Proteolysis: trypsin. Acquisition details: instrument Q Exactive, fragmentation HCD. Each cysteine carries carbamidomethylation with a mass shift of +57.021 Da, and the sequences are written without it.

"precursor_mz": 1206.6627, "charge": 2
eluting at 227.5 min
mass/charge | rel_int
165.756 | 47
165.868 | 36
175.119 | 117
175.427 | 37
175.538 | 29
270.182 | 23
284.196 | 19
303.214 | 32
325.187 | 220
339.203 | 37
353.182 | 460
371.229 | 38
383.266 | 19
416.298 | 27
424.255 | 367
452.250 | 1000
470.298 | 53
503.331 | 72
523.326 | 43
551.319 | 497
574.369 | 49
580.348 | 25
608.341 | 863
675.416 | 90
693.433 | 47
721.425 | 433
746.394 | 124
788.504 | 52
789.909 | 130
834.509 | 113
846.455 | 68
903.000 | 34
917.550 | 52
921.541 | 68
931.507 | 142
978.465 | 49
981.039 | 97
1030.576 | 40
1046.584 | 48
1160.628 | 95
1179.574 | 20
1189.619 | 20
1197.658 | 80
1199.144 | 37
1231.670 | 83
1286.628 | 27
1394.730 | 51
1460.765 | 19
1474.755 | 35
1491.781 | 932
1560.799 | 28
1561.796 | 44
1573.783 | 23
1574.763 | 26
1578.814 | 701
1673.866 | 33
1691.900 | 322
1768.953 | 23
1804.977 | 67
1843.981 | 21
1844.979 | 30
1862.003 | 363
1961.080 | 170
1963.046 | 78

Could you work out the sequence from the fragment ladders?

Taking the precursor at m/z 1206.6627 with its charge of 2+, we get a neutral mass of 2411.311 Da.

y ladder, read from the C-terminal end, beginning with water plus a proton (19.018):
y1 175.119: +156.101 = R
y2 303.214: +128.095 = K
y3 416.298: +113.084 = L/I
y4 503.331: +87.033 = S
y5 574.369: +71.038 = A
y6 675.416: +101.047 = T
y7 788.504: +113.088 = L/I
y8 917.550: +129.046 = E
y9 1046.584: +129.034 = E
y10 1160.628: +114.044 = N
y11 1231.670: +71.042 = A
y12 1394.730: +163.060 = Y
y13 1491.781: +97.051 = P
y14 1578.814: +87.033 = S
y15 1691.900: +113.086 = L/I
y16 1804.977: +113.077 = L/I
y17 1862.003: +57.026 = G
y18 1961.080: +99.077 = V
Delta (MH+ - last y): 451.24 = a stretch that the mass alone does not identify

b series, read from the N-terminus, beginning at a proton (1.007):
b? 353.182: +352.175 = a stretch that the mass alone does not identify
b? 452.250: +99.068 = V
b? 551.319: +99.069 = V
b? 608.341: +57.022 = G
b? 721.425: +113.084 = L/I
b? 834.509: +113.084 = L/I
b? 921.541: +87.032 = S

Sequence with mass gaps: [352.175 Da]VVGLLSPYANEELTASLKR. Read L as L or I.

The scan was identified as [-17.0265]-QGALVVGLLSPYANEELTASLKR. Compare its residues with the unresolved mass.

352.175 Da is [-17.0265]-QGAL, whose residues add up to 352.175.
Its calculated mass is 2411.306 Da, and the precursor gives 2411.311.

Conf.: very high, 99%
Labelled peaks: y1 = 175.12, internal-VGL = 270.18, internal-ALV = 284.20, y2 = 303.21, a4 = 325.19, b4 = 353.18, internal-GLLS = 371.23, internal-ALVV = 383.27, y3 = 416.30, a5 = 424.26, b5 = 452.25, y4 = 503.33, a6 = 523.33, b6 = 551.32, y5 = 574.37, a7 = 580.35, b7 = 608.34, y6 = 675.42, a8 = 693.43, b8 = 721.43, y13++ = 746.39, y7 = 788.50, y14++ = 789.91, b9 = 834.51, y15++ = 846.46, y16++ = 903.00, y8 = 917.55, b10 = 921.54, y17++ = 931.51, y18++ = 981.04, y19++ = 1030.58, y9 = 1046.58, y10 = 1160.63, precursor-H2O++ = 1197.66, y11 = 1231.67, y12 = 1394.73, y13-NH3 = 1474.76, y13 = 1491.78, y14-H2O = 1560.80, y14-NH3 = 1561.80, y14 = 1578.81, y15 = 1691.90, y16 = 1804.98, y17-H2O = 1843.98, y17-NH3 = 1844.98, y17 = 1862.00, y18 = 1961.08